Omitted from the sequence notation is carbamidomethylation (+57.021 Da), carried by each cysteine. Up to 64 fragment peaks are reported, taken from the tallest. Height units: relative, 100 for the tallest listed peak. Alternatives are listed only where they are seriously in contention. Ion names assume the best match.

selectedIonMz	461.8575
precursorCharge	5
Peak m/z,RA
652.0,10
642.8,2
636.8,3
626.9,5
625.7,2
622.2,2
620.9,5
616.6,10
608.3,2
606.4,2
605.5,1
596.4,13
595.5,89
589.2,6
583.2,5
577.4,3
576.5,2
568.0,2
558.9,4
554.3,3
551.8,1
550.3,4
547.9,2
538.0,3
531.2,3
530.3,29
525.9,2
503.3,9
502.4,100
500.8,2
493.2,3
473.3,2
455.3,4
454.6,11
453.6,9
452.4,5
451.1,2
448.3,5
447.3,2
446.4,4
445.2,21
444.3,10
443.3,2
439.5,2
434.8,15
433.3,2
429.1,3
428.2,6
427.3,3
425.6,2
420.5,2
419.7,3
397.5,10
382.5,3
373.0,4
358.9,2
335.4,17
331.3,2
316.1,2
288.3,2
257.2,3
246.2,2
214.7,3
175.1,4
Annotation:
428.2: y4
558.9: y10 2+
616.6: y11 2+ +D
595.5: b11 2+
397.5: b7 2+ or b11 3+
502.4: b9 2+ or y9 2+
652.0: y12 2+ or b12 2+
ID: IKLEGHDLPADLPDHLIPPSK
Confidence: near certain, 99%
Mods: none; Chemical formula: C105H169N27O31; Mass error: +1.4 ppm; Backbone bonds with an ion: 3 of 20; Taxon: Magallana gigas; Neutral mass: 2304.251 Da; Order not shown by the fragments: I1-A10, L12-I17, P18-K21

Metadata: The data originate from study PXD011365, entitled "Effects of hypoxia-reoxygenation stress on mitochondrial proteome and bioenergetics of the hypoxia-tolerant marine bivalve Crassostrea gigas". The origin of the sample is Magallana gigas. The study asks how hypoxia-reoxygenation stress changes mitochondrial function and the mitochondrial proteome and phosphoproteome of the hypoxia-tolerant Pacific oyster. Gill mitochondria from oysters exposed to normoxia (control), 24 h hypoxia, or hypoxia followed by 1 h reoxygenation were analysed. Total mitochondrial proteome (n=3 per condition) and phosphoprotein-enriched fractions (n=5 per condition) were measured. Protease used: trypsin. Expect fragment mass errors of up to 0.5 m/z.